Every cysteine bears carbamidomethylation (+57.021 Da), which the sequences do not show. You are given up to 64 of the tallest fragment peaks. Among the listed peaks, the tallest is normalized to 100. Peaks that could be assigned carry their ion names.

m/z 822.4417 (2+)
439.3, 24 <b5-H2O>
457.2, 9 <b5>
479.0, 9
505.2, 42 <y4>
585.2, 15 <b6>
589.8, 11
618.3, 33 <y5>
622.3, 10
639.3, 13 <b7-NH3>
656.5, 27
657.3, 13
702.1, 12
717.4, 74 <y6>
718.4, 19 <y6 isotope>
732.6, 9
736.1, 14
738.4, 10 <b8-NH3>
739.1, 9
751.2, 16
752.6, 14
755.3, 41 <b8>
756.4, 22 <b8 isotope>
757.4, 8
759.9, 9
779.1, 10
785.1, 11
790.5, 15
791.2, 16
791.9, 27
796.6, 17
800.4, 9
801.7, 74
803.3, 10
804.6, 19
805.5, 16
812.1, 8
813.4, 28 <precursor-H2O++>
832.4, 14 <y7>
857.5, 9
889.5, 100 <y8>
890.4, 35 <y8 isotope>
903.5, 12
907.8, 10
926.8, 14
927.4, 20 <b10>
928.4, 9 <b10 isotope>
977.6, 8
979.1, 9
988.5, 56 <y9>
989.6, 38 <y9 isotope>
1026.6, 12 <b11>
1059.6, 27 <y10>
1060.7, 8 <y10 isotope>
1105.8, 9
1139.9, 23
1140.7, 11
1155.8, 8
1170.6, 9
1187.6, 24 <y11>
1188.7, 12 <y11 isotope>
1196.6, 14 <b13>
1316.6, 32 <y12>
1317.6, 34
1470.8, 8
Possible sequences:
1) AAGKEQAVGDVLGLCR | firm
Mods: only the fixed ones; Molecular formula: C68H118N22O23S; Theoretical neutral mass: 1642.8461 Da; Explained intensity: 57%; Backbone bonds with an ion: 10 of 15; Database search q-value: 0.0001; Neutral mass: 1642.869 Da

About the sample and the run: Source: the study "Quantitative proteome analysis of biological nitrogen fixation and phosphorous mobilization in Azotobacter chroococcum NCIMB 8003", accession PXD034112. Sample details: organism: Azotobacter chroococcum; strain: NCIMB 8003; material: cells. Proteolysis was carried out with trypsin. Acquired on Orbitrap Fusion with CID. The fragment scans are low resolution (about ±0.5 m/z).